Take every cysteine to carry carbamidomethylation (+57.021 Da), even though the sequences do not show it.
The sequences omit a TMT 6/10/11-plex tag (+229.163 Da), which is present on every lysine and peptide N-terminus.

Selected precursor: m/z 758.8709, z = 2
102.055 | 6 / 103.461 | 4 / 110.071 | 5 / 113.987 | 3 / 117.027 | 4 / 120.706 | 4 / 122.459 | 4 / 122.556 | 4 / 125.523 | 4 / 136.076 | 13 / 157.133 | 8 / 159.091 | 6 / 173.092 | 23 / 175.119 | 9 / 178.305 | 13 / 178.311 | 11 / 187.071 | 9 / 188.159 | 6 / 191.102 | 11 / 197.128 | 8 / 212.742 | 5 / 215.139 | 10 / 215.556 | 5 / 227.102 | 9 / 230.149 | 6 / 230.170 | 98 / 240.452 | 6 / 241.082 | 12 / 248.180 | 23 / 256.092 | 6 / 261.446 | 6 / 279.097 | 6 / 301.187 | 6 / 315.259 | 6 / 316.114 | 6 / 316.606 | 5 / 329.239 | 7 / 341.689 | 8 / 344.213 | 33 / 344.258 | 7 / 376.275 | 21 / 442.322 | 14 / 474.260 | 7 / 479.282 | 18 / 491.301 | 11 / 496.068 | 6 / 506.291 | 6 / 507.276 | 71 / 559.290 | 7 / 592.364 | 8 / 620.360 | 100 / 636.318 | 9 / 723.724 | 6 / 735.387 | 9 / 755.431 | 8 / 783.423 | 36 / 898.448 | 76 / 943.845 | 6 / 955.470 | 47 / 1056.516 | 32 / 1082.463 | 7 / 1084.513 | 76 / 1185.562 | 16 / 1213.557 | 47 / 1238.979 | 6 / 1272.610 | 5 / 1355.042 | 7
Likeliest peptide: NYLYDGEEIAT
Confidence: very strong
Runners-up: none
PTMs: only the fixed ones | Formula: C65[13C]4H102N13[15N]O24 | Precursor error: -1.5 ppm | Explained intensity: 68% | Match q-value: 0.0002 | Source protein: Bile salt-activated lipase (Cel, Q64285) | Protein positions: 142-152 | Protein's organism: Mus musculus | Observed mass: 1515.727 Da | Specificity: one end was not made by the enzyme | Order not fixed by the main ion series: A10-T11
Peak assignments: y1-H2O at 102.06; imm(Y) at 136.08; y2-H2O at 173.09; int GE at 187.07; y2 at 191.10; intact tag at 230.17; int YD at 279.10; int GEE at 316.11; b1 at 344.21; a2 at 479.28; b2 at 507.28; a3 at 592.36; b3 at 620.36; a4 at 755.43; b4 at 783.42; b5 at 898.45; b6 at 955.47; a7 at 1056.52; b7 at 1084.51; a8 at 1185.56; b8 at 1213.56

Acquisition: This sample is of Mus musculus origin. Conditions of this sample: material: jejunal tissue. The proteins had been digested by trypsin. Fragmentation was carried out by HCD, with Orbitrap Fusion Lumos as the instrument.